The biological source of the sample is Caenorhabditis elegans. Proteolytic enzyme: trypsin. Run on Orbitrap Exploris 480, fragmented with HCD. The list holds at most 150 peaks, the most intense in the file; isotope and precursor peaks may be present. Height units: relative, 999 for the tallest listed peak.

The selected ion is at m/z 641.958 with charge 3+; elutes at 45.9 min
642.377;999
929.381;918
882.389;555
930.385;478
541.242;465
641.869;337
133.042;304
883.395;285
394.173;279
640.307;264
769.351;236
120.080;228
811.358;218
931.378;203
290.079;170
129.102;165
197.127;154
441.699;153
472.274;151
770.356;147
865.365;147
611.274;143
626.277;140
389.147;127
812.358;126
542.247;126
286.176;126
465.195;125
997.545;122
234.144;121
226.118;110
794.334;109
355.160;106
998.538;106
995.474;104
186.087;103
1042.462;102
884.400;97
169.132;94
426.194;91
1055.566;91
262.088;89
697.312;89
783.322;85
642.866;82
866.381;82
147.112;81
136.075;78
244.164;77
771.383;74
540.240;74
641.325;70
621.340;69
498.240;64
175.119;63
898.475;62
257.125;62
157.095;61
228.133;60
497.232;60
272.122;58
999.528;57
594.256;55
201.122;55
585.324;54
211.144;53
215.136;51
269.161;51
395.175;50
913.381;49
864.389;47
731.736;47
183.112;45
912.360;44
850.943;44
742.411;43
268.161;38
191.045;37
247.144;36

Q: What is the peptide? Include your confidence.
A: VGDPQEANAIC[Carbamidomethyl]EVFC[Carbamidomethyl]SK
ID confidence: 99%

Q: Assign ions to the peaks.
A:
y1	147.112
y2	234.144
y3	394.173
y4	541.242
y5	640.307
y6	769.351
y7	929.381
y7^2	465.195
y8	1042.462
b2	157.095
b3	272.122
b5	497.232
b6	626.277
b7	697.312
b8	811.358
b9	882.389
b10	995.474
y7-NH3	912.360
b8-NH3	794.334
b9-H2O	864.389
b9-NH3	865.365
a2	129.102
AN internal	186.087
PQ internal	226.118
VF internal	247.144
ANA internal	257.125
C[Carbamidomethyl]E internal	290.079
PQE internal	355.160
C[Carbamidomethyl]EV internal	389.147
PQEA internal	426.194
PQEAN internal	540.240
PQEANA internal	611.274
Imm-F	120.080
Imm-C(cam)	133.042
y3 isotope	395.175
y4 isotope	542.247
y6 isotope	770.356
b8 isotope	812.358
b9 isotope	883.395
b9 2nd isotope	884.400
y7 isotope	930.385